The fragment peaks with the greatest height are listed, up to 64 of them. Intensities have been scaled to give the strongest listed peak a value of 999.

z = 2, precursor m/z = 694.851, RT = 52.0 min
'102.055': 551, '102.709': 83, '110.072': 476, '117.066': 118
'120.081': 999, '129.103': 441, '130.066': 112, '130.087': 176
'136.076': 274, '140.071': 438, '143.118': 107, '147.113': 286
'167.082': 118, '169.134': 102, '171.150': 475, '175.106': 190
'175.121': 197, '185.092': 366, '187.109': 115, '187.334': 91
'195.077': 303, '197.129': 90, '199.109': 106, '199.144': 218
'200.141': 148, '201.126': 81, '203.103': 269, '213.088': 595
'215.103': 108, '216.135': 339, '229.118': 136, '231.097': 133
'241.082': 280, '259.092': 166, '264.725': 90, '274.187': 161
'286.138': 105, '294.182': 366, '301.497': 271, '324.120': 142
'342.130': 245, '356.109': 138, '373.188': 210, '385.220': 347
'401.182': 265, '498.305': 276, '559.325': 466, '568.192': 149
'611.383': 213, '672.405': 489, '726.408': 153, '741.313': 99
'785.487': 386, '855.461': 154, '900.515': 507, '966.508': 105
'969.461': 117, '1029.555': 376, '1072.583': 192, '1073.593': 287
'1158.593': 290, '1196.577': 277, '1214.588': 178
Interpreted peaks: a1 (102.055) | y2 (175.106) | a2 (203.103) | b2-18 (213.088) | b2 (231.097) | b3-18 (342.130) | internal RLD (385.220) | internal DLLR (498.305) | y5 (559.325) | y6 (672.405) | y7 (785.487) | y8 (900.515) | b8-17 (969.461) | y9 (1029.555) | y10 (1158.593) | b10-18 (1196.577) | b10 (1214.588)
Peptide call: ETEEDLLRLDVG
Posterior probability: 0.70
Other contenders: ETEEDILRLDVG, 0.25
Leucine and isoleucine cannot be told apart here.
Measured neutral mass: 1387.687 Da

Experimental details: Organism(s): Streptomyces peucetius subsp. caesius. Digestion enzyme: trypsin. Instrument: Q Exactive HF (fragmentation by HCD).